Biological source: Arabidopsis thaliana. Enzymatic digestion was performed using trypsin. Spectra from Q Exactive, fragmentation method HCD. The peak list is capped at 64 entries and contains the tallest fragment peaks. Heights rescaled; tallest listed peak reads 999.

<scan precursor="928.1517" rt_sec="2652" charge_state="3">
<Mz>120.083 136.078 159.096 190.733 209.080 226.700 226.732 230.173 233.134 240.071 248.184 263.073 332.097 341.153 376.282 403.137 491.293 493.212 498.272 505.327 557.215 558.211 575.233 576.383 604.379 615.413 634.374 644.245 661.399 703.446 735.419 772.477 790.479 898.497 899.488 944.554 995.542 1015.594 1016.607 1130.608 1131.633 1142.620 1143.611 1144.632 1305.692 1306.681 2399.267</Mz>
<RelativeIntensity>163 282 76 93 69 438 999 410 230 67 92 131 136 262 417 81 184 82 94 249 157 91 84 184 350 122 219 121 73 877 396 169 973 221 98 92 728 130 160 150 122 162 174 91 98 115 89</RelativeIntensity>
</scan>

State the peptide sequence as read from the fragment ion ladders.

The precursor's neutral mass is 2781.433 Da, given m/z 928.1517 and charge 3+.

From a start of water plus a proton (19.018), the y ions read from the C-terminal end:
y1 376.282: +357.264 = K(+229.16)
y2 505.327: +129.045 = E
y3 634.374: +129.047 = E
y4 735.419: +101.045 = T
y5 898.497: +163.078 = Y
y6 995.542: +97.045 = P
y7 1142.620: +147.078 = F
y8 1305.692: +163.072 = Y
Between the last y ion and the whole peptide (MH+): 1476.75 = a gap, left open

b-ion series, N-terminus onward, starting at 1.007 (a proton):
b2 491.293: +490.286 = a gap (could be F + N, after taking off the terminal +229.16, in either order)
b3 604.379: +113.086 = L/I
b4 703.446: +99.067 = V
b5 790.479: +87.033 = S
b7 944.554: +154.075 = a gap (could be G + P, in either order)
b8 1015.594: +71.040 = A
b9 1130.608: +115.014 = D

The complement of y 1305.692 lies 347.15 from b 1130.608: a gap, left open

Reading, N- to C-terminus: [gap 490.286]LVS[gap 154.075]AD[gap 347.15]YFPYTEEK[TMT6plex] (unresolved stretches are given as masses). Any L could be I.

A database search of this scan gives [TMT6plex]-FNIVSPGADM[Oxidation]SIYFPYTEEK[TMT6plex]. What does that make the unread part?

490.286 Da is [TMT6plex]-FN, whose residues add up to 490.274.
154.075 Da is PG, whose residues add up to 154.074.
347.15 Da is M[Oxidation]SI, whose residues add up to 347.151.
The whole peptide comes to 2781.398 Da, against 2781.433 measured.

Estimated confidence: very strong
Peak labels: y1 at 376.282; y2 at 505.327; y3 at 634.374; y4 at 735.419; y5 at 898.497; y6 at 995.542; y6^2 at 498.272; y7 at 1142.620; y8 at 1305.692; b2 at 491.293; b3 at 604.379; b4 at 703.446; b5 at 790.479; b7 at 944.554; b8 at 1015.594; b9 at 1130.608; b5-H2O at 772.477; a3 at 576.383; internal DM[Oxidation] at 263.073; internal PGAD at 341.153; Imm-F at 120.083; Imm-Y at 136.078; tag ion at 230.173; y5 M+1 at 899.488; b8 M+1 at 1016.607; y7 M+1 at 1143.611; y7 M+2 at 1144.632; y8 M+1 at 1306.681